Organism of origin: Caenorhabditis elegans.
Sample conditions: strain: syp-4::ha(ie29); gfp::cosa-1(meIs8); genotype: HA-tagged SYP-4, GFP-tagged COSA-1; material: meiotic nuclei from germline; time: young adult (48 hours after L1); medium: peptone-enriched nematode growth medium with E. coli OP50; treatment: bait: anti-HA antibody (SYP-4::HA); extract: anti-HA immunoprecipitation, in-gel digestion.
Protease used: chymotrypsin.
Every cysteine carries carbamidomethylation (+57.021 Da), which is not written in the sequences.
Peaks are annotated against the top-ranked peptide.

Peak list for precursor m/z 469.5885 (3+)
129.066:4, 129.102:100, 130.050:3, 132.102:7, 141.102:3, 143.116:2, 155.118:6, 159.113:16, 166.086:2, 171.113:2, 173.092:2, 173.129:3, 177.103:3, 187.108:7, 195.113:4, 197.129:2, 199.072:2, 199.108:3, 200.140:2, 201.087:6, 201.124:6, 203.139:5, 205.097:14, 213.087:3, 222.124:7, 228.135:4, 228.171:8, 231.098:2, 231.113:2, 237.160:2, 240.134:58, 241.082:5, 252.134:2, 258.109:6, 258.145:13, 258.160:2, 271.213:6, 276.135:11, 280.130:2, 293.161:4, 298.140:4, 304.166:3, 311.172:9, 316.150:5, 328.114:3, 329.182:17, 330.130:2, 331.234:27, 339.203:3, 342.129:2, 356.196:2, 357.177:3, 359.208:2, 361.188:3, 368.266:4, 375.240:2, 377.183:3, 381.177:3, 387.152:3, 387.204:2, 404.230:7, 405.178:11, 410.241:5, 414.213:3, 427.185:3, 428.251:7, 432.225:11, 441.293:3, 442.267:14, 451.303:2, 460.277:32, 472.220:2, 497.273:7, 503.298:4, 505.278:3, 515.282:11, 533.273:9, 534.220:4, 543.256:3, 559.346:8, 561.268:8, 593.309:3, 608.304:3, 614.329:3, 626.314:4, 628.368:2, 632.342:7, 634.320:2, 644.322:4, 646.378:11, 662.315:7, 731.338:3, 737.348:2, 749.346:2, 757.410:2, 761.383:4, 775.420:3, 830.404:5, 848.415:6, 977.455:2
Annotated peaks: 132.102 (y1) | 203.139 (y2) | 228.171 (b2) | 258.109 (internal GAE) | 276.135 (internal FGA) | 298.140 (internal ESV-18) | 311.172 (internal EKA-18) | 316.150 (internal ESV) | 329.182 (internal EKA) | 330.130 (internal AEE) | 331.234 (y3) | 375.240 (b3) | 387.152 (internal GAEE) | 404.230 (internal KFGA) | 405.178 (internal FGAE) | 428.251 (internal VEKA) | 442.267 (y4-18) | 460.277 (y4) | 503.298 (b5) | 559.346 (y5) | 614.329 (b6-18) | 628.368 (y6-18) | 632.342 (b6) | 646.378 (y6) | 757.410 (y7-18) | 761.383 (b7) | 775.420 (y7) | 830.404 (b8-18) | 848.415 (b8)
ID: VKFGAEESVEKAL
How sure: 0.99
Mods: none
Elemental formula: C63H103N15O21
Explained intensity: 34%
Bond coverage: 10 of 12
Taxon: Caenorhabditis elegans